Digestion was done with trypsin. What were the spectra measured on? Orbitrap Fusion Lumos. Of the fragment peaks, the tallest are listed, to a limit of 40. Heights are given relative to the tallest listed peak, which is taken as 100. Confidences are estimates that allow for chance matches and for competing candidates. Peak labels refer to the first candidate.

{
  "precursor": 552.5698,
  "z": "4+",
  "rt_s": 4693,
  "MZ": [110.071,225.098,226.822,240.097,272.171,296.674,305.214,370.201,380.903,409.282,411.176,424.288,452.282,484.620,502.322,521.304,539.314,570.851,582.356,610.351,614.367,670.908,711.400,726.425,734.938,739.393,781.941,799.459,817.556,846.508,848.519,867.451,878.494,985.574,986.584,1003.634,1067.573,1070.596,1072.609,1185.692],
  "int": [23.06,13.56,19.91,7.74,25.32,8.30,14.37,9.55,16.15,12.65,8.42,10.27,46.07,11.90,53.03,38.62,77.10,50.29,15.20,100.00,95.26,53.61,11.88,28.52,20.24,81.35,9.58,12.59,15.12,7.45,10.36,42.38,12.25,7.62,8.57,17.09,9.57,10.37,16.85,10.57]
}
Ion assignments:
ion	m/z
y2 +PR	272.171
y4 +LK(+304.21)	817.556
y4^2+	409.282
y5 +W	1003.634
y5^2+	502.322
y6^2+ +H	570.851
y6^3+	380.903
y7^2+ +S	614.367
y8^2+ +L	670.908
y9^2+ +Q	734.938
y10^2+ +E	799.459
y12^2+ +SA	878.494
b1 +(+304.21)-F	452.282
b2 +S	539.314
b3 +A	610.351
b4 +E	739.393
b5 +Q	867.451
b7 +LS	1067.573
y9-NH3^2+	726.425
b2-H2O	521.304
a1	424.288
a3	582.356
a4	711.400
SH internal	225.098
SHW internal	411.176
imm(H)	110.071
cleaved tag	305.214
Proposed peptide: (+304.21)-FSAEQLSHWLK(+304.21)PR - 0.99
Modified residues: a TMTpro tag on the N-terminus and a TMTpro tag on K11; Monoisotopic mass: 2206.2508 Da; Backbone bonds with an ion: 10 of 12; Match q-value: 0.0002; Neutral mass: 2206.250 Da; Order taken from the database: L10-K11, P12-R13